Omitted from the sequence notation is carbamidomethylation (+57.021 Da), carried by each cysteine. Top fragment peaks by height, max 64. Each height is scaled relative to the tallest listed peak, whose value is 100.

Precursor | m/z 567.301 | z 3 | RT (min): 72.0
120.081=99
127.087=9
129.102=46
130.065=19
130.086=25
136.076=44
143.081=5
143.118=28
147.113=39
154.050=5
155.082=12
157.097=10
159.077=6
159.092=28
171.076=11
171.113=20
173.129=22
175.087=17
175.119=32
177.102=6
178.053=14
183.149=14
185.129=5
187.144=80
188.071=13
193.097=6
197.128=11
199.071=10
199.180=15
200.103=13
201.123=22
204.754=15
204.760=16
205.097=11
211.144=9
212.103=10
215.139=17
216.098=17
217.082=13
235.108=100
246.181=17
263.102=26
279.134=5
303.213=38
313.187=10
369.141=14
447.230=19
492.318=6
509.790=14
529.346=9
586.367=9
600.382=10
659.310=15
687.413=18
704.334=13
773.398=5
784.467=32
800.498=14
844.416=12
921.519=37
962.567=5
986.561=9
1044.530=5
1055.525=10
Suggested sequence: EAADIISESPSALQLR, 0.90
Molecular formula: C72H122N20O27
Order taken from the database: E1-S9, L13-L15
What each peak is: y1 at 175.119, b4-18 at 369.141, y4 at 529.346, y5 at 600.382, y6 at 687.413, y7 at 784.467

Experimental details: Proteins were cut into peptides with trypsin. Spectra were acquired on Q Exactive.